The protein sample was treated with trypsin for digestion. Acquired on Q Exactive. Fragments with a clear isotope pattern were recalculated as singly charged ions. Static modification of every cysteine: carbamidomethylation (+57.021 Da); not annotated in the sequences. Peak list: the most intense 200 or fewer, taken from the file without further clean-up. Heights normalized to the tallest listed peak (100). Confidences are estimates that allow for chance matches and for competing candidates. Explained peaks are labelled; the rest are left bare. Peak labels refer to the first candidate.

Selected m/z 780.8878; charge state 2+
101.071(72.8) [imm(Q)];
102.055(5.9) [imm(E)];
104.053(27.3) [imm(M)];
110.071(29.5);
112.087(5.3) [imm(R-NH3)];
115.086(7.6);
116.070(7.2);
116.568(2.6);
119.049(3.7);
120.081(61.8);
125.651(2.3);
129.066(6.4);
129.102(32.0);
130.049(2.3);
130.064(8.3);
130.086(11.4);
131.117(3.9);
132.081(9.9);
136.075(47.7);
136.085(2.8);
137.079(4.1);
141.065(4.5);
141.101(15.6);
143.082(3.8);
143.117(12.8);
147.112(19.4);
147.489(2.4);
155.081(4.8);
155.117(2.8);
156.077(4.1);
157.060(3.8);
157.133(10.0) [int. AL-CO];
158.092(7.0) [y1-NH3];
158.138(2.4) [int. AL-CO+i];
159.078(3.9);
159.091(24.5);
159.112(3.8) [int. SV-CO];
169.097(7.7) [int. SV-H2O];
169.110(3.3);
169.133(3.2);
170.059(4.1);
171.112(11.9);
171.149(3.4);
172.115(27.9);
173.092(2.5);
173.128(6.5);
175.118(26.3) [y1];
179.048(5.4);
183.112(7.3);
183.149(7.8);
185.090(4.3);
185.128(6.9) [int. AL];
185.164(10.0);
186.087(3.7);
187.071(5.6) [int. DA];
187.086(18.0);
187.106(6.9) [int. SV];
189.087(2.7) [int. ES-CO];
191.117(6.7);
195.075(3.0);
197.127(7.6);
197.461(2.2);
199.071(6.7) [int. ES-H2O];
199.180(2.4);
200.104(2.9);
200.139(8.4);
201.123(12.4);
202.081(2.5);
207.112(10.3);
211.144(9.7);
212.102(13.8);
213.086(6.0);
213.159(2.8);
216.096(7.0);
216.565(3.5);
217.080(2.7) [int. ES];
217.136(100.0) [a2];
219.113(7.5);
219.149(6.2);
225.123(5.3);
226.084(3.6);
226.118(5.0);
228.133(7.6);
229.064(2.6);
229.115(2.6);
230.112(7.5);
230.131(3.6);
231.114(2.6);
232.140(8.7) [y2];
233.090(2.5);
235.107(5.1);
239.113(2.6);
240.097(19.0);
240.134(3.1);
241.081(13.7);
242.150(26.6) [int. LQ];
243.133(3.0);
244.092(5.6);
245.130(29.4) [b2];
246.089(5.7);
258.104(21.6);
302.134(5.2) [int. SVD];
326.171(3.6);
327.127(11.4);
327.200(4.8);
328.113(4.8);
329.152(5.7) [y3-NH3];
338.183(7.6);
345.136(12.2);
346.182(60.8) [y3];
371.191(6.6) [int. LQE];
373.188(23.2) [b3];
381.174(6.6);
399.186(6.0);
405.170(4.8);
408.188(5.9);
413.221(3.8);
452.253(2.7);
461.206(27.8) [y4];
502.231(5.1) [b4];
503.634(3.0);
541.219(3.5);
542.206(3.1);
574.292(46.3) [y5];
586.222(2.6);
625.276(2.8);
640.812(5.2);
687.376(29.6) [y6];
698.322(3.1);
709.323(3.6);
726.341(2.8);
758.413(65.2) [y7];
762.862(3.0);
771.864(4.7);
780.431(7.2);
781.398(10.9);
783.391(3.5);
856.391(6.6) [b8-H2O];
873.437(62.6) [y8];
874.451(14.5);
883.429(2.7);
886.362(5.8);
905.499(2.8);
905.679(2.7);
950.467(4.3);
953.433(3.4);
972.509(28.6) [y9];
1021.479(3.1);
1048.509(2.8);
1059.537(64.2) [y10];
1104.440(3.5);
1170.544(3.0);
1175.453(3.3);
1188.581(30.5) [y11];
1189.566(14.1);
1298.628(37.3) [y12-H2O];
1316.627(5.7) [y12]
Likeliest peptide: MLQESVDALLDNGR
Probability correct: 99%
Could also be: -
Mods: none
Calculated mass: 1559.7614 Da
Explained intensity: 49%
Bonds covered: 12 of 13
Measured neutral mass: 1559.761 Da
Order not shown by the fragments: M1-L2